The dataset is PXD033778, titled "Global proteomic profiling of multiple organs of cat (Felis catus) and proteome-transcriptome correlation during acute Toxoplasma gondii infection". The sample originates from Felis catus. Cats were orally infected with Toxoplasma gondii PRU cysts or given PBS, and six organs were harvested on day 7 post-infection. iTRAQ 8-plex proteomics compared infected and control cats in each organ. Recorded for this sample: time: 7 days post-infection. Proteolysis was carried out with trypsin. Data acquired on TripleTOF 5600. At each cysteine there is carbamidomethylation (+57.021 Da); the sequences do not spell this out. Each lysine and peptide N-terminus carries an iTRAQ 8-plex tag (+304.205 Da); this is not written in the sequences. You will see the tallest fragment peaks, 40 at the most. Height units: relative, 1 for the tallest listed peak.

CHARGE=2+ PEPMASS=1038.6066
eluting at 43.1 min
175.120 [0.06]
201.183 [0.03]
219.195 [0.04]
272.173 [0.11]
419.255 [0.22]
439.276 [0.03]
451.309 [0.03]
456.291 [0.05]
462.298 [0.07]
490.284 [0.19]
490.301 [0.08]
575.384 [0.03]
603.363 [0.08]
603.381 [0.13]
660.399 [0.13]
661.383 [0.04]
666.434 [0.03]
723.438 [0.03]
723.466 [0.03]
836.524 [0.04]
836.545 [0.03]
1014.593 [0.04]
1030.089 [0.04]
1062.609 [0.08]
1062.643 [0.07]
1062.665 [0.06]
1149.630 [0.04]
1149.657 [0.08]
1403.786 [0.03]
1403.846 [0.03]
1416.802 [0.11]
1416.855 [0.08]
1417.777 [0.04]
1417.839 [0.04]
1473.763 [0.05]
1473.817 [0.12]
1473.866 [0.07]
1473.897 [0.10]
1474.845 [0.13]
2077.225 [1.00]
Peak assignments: 175.120 y1 | 456.291 y4 | 666.434 y6 | 723.438 y7 | 836.545 y8 | 1062.643 y10 | 1149.657 y11 | 1416.802 y14 | 1473.866 y15 | 419.255 b1 | 490.284 b2 | 603.381 b3 | 660.399 b4 | 1014.593 b8 | 462.298 a2 | 575.384 a3 | 1030.089 precursor-NH3²⁺
Hits:
* NALGPGLSPELGPLPALR (99%)
Modified residues: only the fixed ones
Calculated mass: 2075.2046 Da
Precursor mass error: -2.9 ppm
Intensity explained: 38%
Cleavages seen: 11 of 17
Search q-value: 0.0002
Protein: B3/B4 tRNA-binding domain-containing protein (LRRC47, A0ABI8AMI9)
Location: 88-105
Protein's organism: Felis catus
Measured neutral mass: 2075.199 Da
Order not fixed by the main ion series: P5-L7, P9-E10, P13-L14, P15-L17